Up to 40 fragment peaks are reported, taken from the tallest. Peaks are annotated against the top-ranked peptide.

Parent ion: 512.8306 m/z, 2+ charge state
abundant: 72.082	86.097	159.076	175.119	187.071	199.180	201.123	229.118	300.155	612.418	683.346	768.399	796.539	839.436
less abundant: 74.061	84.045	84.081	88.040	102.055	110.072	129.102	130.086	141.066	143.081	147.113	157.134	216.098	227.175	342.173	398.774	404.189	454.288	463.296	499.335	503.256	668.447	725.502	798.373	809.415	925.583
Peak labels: [(72.082, "immonium V"), (84.045, "immonium E-H2O"), (84.081, "immonium K-NH3"), (86.097, "immonium L/I"), (102.055, "immonium E"), (159.076, "a1"), (175.119, "y1"), (187.071, "b1"), (300.155, "b2"), (612.418, "y5"), (725.502, "y6")]
First choice: [+57.0215]-EILKIVPR
Conf.: weak, 55%
Alternative assignments: GELIVRPLK, very weak, 10%
The fragments do not clearly separate these candidates.
Neutral mass: 1023.647 Da

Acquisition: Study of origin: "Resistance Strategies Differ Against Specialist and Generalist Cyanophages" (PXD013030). Sample conditions: organism: Synechococcus; treatment: cyanophage infection. Protease: trypsin. Instrument: Q Exactive (fragmentation by HCD).